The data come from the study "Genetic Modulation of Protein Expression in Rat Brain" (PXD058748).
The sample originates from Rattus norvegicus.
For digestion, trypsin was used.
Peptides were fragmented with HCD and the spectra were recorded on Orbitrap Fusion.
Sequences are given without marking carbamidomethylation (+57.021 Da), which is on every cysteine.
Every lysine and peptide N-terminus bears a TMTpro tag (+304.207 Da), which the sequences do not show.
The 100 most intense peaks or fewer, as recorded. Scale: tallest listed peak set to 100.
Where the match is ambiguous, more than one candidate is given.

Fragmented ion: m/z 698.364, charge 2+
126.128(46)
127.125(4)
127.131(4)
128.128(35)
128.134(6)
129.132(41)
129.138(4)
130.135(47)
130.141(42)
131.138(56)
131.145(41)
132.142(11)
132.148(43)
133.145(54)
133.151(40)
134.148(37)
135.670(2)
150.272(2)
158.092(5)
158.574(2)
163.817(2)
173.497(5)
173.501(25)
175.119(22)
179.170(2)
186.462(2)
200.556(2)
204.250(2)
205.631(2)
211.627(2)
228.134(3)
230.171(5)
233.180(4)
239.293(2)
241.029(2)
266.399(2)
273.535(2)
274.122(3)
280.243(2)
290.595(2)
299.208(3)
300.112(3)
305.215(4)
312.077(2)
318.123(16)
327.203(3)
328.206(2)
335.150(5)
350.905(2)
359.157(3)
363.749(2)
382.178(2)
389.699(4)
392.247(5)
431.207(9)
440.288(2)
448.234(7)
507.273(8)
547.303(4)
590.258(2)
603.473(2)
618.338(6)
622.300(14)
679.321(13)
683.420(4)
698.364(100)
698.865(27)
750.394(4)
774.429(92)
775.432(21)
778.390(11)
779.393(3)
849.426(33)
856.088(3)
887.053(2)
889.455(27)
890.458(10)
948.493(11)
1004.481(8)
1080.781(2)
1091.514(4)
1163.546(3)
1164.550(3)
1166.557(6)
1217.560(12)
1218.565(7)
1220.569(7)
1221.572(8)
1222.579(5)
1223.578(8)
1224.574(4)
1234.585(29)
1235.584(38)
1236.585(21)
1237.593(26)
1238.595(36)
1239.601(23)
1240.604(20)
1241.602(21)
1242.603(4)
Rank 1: SDDGVAVICR
Posterior probability: 0.99
PTMs: only the fixed ones
Monoisotopic mass: 1394.7149 Da
Share of listed intensity explained: 71%
Bonds covered: 9 of 9
From protein: Cell adhesion molecule 2 (Cadm2, Q1WIM2)
Residues: 195-204
Order not fixed by the main ion series: none
Assignments: 175.119 is y1, 335.150 is y2, 448.234 is y3, 547.303 is y4, 618.338 is y5, 774.429 is y7, 889.455 is y8, 1004.481 is y9, 392.247 is b1, 507.273 is b2, 622.300 is b3, 679.321 is b4, 778.390 is b5, 849.426 is b6, 948.493 is b7, 158.092 is y1-NH3, 318.123 is y2-NH3, 431.207 is y3-NH3, 750.394 is a5, 698.364 is prec++, 228.134 is internal GVA, 274.122 is internal IC, 327.203 is internal GVAV, 305.215 is cleaved tag, 126.128 is reporter ion, 127.125 is reporter ion, 127.131 is reporter ion, 128.128 is reporter ion, 128.134 is reporter ion, 129.132 is reporter ion, 129.138 is reporter ion, 130.135 is reporter ion, 130.141 is reporter ion, 131.138 is reporter ion, 131.145 is reporter ion, 132.142 is reporter ion, 132.148 is reporter ion, 133.145 is reporter ion, 133.151 is reporter ion, 134.148 is reporter ion, 698.865 is prec++ isotope, 775.432 is y7 isotope, 779.393 is b5 isotope, 890.458 is y8 isotope